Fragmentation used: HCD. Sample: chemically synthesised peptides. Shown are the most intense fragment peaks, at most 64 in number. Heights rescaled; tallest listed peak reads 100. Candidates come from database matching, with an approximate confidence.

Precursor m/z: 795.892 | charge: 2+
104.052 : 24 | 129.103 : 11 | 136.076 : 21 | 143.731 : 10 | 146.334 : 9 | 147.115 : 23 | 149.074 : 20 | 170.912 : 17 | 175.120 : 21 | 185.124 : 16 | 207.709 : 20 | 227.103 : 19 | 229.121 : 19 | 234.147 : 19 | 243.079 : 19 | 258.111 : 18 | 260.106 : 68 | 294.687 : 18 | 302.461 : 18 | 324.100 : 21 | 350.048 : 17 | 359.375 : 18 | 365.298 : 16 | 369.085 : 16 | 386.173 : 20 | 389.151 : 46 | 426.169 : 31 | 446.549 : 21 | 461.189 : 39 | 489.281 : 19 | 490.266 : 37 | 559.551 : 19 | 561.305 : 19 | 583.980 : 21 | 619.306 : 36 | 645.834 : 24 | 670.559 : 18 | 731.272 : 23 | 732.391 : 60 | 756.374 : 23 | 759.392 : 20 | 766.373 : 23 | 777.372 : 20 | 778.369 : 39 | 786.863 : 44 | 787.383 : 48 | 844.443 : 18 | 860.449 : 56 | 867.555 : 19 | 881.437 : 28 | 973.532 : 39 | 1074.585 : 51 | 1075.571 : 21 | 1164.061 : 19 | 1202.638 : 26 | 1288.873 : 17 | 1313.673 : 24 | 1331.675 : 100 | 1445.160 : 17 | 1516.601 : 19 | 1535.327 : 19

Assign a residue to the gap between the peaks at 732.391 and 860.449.
Difference 128.058, in line with glutamine (Q) (residue mass 128.059).

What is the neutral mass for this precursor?
1589.769 Da, calculated as (m/z − 1.00728) × 2.

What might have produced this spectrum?
MQEQTLQLEQQSK (prob. 99%)

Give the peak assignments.
104.05: immonium M | 129.10: y1-H2O+ | 147.12: y1+ | 234.15: y2+ | 243.08: b2-NH3+ | 258.11: QE internal | 260.11: b2+ | 389.15: b3+ | 490.27: y4+ | 619.31: y5+ | 732.39: y6+ | 787.38: prec-NH3++ | 860.45: y7+ | 973.53: y8+ | 1074.59: y9+ | 1202.64: y10+ | 1313.67: y11-H2O+ | 1331.68: y11+

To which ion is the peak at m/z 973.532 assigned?
Ion: y8+. m/z: 973.532. Corresponds to the last 8 residues (LQLEQQSK), charge 1+.

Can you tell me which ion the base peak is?
m/z 1331.675 is assigned as y11+, that is, the last 11 residues (EQTLQLEQQSK), charge 1+.

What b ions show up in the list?
b2 and b3.